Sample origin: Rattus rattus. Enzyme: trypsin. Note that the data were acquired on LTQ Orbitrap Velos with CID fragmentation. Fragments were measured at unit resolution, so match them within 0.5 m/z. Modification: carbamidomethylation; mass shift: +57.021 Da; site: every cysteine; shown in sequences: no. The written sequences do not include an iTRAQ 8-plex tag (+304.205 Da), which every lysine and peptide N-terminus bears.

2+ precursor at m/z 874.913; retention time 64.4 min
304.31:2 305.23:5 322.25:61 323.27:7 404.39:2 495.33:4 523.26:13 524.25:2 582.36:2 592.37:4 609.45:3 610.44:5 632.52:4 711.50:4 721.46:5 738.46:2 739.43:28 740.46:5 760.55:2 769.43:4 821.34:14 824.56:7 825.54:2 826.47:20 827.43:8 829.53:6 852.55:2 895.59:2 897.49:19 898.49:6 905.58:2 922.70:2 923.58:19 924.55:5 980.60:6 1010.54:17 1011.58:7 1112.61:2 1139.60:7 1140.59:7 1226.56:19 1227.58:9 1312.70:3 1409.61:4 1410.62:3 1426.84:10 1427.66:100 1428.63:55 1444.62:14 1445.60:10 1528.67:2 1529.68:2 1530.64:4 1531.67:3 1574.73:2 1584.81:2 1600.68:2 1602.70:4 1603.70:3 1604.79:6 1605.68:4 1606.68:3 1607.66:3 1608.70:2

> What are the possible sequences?
W[Dioxidation]SELAGCTADFR
ID confidence: 90%
Runners-up: n/a

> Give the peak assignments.
322.25  y2
609.45  y5
769.43  y6
826.47  y7
897.49  y8
1010.54  y9
1139.60  y10
1226.56  y11
523.26  b1
610.44  b2
739.43  b3
852.55  b4
923.58  b5
980.60  b6
1140.59  b7
1312.70  b9
1427.66  b10
1574.73  b11
304.31  y2-H2O
305.23  y2-NH3
721.46  b3-H2O
905.58  b5-H2O
1409.61  b10-H2O
495.33  a1
582.36  a2
711.50  a3
824.56  a4
895.59  a5
1112.61  a7
524.25  b1 iso1
740.46  b3 iso1
827.43  y7 iso1
898.49  y8 iso1
924.55  b5 iso1
1011.58  y9 iso1
1227.58  y11 iso1
1410.62  b10-H2O iso1
1428.63  b10 iso1

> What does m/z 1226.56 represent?
Ion: y11. m/z: 1226.56. Corresponds to the last 11 residues (SELAGCTADFR), charge 1+.

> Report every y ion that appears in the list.
y2, y5, y6, y7, y8, y9, y10 and y11.

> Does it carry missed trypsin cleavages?
No missed sites.

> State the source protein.
Lman2 protein (Lman2, B0BNG3, Rattus norvegicus), residues 198 to 209.